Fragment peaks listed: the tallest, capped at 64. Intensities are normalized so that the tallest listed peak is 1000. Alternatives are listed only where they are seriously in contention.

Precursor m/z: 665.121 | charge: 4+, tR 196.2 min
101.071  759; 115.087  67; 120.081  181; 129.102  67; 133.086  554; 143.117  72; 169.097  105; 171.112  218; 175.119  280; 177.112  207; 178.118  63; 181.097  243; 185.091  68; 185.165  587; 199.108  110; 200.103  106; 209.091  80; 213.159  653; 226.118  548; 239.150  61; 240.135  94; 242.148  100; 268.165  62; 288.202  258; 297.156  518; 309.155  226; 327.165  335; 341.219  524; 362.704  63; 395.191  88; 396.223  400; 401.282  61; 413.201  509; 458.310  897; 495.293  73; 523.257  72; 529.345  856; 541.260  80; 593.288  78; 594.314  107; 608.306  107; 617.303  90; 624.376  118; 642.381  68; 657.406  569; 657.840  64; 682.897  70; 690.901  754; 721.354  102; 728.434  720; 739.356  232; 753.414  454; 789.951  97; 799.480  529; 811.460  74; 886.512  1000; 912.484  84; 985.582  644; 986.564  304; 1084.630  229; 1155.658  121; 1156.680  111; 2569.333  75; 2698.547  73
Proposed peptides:
  VLQPSVEPTQPTPQAVVSAAQAGLLR	0.99
Chemical formula: C117H197N33O37
Calculated monoisotopic mass: 2656.4548 Da
Share of listed intensity explained: 78%
From protein: Secretory carrier-associated membrane protein 2 (SCAMP2, O15127)
Location: 62-87
Order taken from the database: V1-L2, P4-V6, P8-Q10, P11-T12, Q14-V16
Matched peaks: y9 = 886.512, y4 = 458.310, y5 = 529.345, imm. Q = 101.071, y14 2+ = 690.901, y7 = 728.434, b2 = 213.159, y10 = 985.582, a2 = 185.165, y6 = 657.406, int. QP = 226.118, y8 = 799.480, b3 = 341.219, int. PQA = 297.156, int. PSVE = 413.201, b7 = 753.414, int. PQAV = 396.223, int. PTQ = 327.165, y1 = 175.119, y2 = 288.202, int. PT-H2O = 181.097, int. PTQ-H2O = 309.155, int. AV = 171.112, b6 = 624.376, int. PT = 199.108, int. QA = 200.103, int. LQ = 242.148, y16 2+ = 789.951, int. PQAVV = 495.293, int. AV-CO = 143.117, int. PS = 185.091, y13 2+ = 642.381, y3 = 401.282

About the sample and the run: Material from Homo sapiens was analysed. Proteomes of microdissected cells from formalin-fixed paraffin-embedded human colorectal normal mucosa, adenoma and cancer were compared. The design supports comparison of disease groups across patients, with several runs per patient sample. Recorded for this sample: material: colorectal tissue, microdissected cells (FFPE); clinical group: adenoma. The experiment used HCD for fragmentation.